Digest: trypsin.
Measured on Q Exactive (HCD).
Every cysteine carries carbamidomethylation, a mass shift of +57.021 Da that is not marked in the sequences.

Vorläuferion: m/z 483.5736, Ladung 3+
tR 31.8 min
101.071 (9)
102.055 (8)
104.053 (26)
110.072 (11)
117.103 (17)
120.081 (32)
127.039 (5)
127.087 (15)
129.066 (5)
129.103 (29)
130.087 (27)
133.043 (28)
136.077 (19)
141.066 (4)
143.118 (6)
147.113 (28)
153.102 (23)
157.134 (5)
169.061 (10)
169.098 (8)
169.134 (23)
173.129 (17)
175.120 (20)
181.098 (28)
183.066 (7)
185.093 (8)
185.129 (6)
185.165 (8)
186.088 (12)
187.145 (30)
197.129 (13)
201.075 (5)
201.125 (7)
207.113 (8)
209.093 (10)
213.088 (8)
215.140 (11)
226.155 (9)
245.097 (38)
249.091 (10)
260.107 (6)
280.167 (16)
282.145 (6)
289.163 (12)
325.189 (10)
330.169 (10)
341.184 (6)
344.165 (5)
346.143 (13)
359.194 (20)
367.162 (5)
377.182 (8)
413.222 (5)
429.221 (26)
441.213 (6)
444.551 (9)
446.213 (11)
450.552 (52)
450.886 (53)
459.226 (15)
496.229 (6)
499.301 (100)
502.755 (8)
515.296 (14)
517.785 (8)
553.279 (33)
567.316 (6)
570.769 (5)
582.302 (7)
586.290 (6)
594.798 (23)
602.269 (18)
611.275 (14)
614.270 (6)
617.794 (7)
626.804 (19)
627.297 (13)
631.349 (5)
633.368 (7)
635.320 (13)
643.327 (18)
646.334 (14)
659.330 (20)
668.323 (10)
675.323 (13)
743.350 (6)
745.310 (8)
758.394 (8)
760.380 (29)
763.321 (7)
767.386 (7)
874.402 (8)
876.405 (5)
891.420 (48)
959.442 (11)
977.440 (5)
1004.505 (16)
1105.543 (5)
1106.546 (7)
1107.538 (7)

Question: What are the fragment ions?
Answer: 104.053 -> imm. M, 129.103 -> y1-H2O, 130.087 -> y1-NH3, 147.113 -> y1, 169.134 -> a2, 197.129 -> b2, 280.167 -> b3-CH4SO, 341.184 -> y3-H2O, 344.165 -> b3, 346.143 -> int(PM(ox)T), 359.194 -> y3, 446.213 -> y7^2, 450.552 -> y11^3, 450.886 -> y11^3 iso1, 459.226 -> int(PM(ox)TI), 502.755 -> y8^2, 515.296 -> y4, 553.279 -> y9^2, 594.798 -> y10-CH4SO^2, 617.794 -> y10-H2O^2, 626.804 -> y10^2, 643.327 -> y11-CH4SO^2, 646.334 -> y5, 675.323 -> y11^2, 743.350 -> y6-NH3, 760.380 -> y6, 874.402 -> y7-NH3, 891.420 -> y7, 1004.505 -> y8, 1105.543 -> y9, 1106.546 -> y9 iso1

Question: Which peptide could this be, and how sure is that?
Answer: {"VPM(ox)TIMNMRPDK": "near certain, 99%"}